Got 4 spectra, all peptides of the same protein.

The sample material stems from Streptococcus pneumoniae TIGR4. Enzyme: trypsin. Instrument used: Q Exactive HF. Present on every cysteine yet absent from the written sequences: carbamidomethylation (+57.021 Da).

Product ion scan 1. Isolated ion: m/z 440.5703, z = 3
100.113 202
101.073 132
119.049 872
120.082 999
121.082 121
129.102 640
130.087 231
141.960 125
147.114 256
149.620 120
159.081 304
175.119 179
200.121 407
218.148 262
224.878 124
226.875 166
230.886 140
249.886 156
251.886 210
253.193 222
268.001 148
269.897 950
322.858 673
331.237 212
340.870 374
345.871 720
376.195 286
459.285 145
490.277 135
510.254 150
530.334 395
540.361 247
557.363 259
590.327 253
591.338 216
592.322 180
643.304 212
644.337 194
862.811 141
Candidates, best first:
1. AKAEGADFAQLAK (very high, 99%)
Fragment assignments: [(120.08, "imm(F)"), (129.10, "y1-H2O"), (530.33, "y5"), (218.15, "y2"), (147.11, "y1"), (130.09, "y1-NH3"), (331.24, "y3"), (643.30, "b7"), (459.29, "y4"), (101.07, "imm(Q)")]

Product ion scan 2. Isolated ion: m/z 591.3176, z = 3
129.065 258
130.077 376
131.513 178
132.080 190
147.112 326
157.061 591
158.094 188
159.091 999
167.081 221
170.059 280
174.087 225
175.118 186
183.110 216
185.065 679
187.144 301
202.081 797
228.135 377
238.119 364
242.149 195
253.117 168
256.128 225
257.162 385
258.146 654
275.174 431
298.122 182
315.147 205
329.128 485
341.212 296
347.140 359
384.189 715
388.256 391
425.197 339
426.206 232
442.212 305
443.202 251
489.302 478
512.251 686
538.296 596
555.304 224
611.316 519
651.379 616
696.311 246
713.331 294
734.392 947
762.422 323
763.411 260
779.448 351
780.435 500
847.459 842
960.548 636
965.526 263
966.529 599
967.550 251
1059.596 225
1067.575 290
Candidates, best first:
1. SNPSAQQVLLNMTIQK (very high, 99%)
Fragment assignments: [(734.39, "y6"), (847.46, "y7"), (202.08, "b2"), (384.19, "internal PSAQ"), (258.15, "y2-NH3"), (960.55, "y8"), (611.32, "internal PSAQQV"), (329.13, "internal NMT-H2O"), (489.30, "y4"), (275.17, "y2"), (388.26, "y3"), (257.16, "y2-H2O"), (238.12, "internal PSA-H2O"), (347.14, "internal NMT"), (147.11, "y1"), (713.33, "b7"), (256.13, "internal PSA"), (174.09, "a2")]

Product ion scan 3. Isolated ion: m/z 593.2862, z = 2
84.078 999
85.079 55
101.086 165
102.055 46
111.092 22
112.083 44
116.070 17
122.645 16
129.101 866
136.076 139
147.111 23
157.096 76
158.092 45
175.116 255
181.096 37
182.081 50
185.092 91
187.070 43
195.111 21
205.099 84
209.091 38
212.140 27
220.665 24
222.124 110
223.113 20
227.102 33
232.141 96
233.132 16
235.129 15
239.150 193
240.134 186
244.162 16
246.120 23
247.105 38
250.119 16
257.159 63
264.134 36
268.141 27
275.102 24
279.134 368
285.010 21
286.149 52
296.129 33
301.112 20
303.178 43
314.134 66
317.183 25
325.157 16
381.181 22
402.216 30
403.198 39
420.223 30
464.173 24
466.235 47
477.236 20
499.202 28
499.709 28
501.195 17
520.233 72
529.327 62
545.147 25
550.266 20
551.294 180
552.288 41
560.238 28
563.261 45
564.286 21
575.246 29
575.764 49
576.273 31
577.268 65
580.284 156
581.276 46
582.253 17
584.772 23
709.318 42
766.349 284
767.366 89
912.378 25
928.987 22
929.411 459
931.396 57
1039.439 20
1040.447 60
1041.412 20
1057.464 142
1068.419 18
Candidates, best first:
1. KQYGENYQR (very high, 99%)
Fragment assignments: [(929.41, "y7"), (766.35, "y6"), (175.12, "y1"), (239.15, "b2-H2O"), (240.13, "b2-NH3"), (580.28, "y4"), (1057.46, "y8"), (136.08, "imm(Y)"), (520.23, "y8-H2O²⁺"), (257.16, "b2"), (1040.45, "y8-NH3"), (286.15, "y2-NH3"), (466.24, "y3"), (102.06, "imm(E)"), (158.09, "y1-NH3"), (563.26, "y4-NH3"), (303.18, "y2"), (709.32, "y5"), (403.20, "b3-NH3"), (402.22, "b3-H2O"), (420.22, "b3"), (912.38, "y7-NH3"), (464.17, "internal YGEN"), (584.77, "prec-NH3²⁺"), (1039.44, "y8-H2O"), (301.11, "internal GEN")]

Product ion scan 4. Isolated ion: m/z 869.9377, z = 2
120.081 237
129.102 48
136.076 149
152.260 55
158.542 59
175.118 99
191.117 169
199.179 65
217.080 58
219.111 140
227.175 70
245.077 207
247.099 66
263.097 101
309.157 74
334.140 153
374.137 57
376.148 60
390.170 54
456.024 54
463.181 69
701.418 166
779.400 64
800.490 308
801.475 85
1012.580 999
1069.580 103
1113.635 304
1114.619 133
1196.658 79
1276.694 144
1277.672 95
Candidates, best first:
1. AFDEYTPDVTAQIIR (very high, 99%)
Fragment assignments: [(1012.58, "y9"), (800.49, "y7"), (1113.64, "y10"), (120.08, "imm(F)"), (245.08, "internal DE"), (191.12, "a2"), (701.42, "y6"), (334.14, "b3"), (136.08, "imm(Y)"), (1276.69, "y11"), (219.11, "b2"), (175.12, "y1"), (227.18, "internal II"), (463.18, "b4"), (199.18, "internal II-CO"), (217.08, "internal DE-CO")]

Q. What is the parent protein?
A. Foldase protein PrsA (prsA, Q97R51).

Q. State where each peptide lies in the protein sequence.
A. SNPSAQQVLLNMTIQK (49-64), KQYGENYQR (88-96), AFDEYTPDVTAQIIR (138-152), AKAEGADFAQLAK (166-178).

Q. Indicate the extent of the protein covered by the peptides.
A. Covered: 53 of 313 residues = 17%.